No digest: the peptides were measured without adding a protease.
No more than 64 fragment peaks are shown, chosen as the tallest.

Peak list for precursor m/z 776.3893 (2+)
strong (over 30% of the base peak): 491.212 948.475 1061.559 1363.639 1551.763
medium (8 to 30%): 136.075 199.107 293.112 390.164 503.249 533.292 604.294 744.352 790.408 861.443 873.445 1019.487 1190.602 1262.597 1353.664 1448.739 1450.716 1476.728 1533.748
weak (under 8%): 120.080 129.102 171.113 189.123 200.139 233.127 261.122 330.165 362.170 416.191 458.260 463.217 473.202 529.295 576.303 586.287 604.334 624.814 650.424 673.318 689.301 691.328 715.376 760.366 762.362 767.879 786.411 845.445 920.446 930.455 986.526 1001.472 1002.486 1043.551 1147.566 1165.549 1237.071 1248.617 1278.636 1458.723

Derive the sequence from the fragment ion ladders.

From precursor m/z 776.3893 and charge 2+, the neutral mass comes to 1550.764 Da.

y-ion ladder, read starting at the C-terminus, from H2O plus a proton (19.018):
y2 189.123: +170.105 = tentatively A + V, or G + L/I, order unknown
y? 533.292: +344.169 = unidentified residues
y? 604.334: +71.042 = A
y? 790.408: +186.074 = W
y? 861.443: +71.035 = A
y? 948.475: +87.032 = S
y? 1061.559: +113.084 = L/I
y? 1190.602: +129.043 = E
y? 1353.664: +163.062 = Y
y? 1450.716: +97.052 = P
Gap between the last y ion and the whole peptide (MH+): 101.06 = T

With a proton (1.007) as the starting point, the b ladder from the N-terminus reads:
b2 199.107: +198.100 = tentatively P + T, order unknown
b3 362.170: +163.063 = Y
b4 491.212: +129.042 = E
b5 604.294: +113.082 = L/I
b6 691.328: +87.034 = S
b7 762.362: +71.034 = A
b9 1019.487: +257.125 = tentatively A + W, or E + K, order unknown
b10 1147.566: +128.079 = K
b11 1248.617: +101.051 = T
b12 1363.639: +115.022 = D
b13 1476.728: +113.089 = L/I
Last b ion to whole peptide (MH+, less water): 57.03 = G

Calculated mass 1550.762 Da; matched peptide TPYEISAWAKTDLG. These steps cannot tell L from I.

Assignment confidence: almost certain
Explained peaks:
136.075: imm Y
171.113: a2
189.123: y2
199.107: b2
200.139: internal AK
233.127: internal PY-CO
261.122: internal PY
293.112: internal YE
330.165: internal EIS
362.170: b3
390.164: internal PYE
416.191: internal SAWA
458.260: internal KTDL
463.217: a4
473.202: b4-H2O
491.212: b4
503.249: internal PYEI
533.292: y5
576.303: a5
586.287: b5-H2O
604.294: b5
604.334: y6
624.814: b11 2+
673.318: b6-H2O
691.328: b6
744.352: b7-H2O
762.362: b7
767.879: parent-NH3 2+
790.408: y7
861.443: y8
948.475: y9
1001.472: b9-H2O
1019.487: b9
1043.551: y10-H2O
1061.559: y10
1147.566: b10
1190.602: y11
1248.617: b11
1353.664: y12
1363.639: b12
1448.739: a13
1450.716: y13
1458.723: b13-H2O
1476.728: b13
1551.763: parent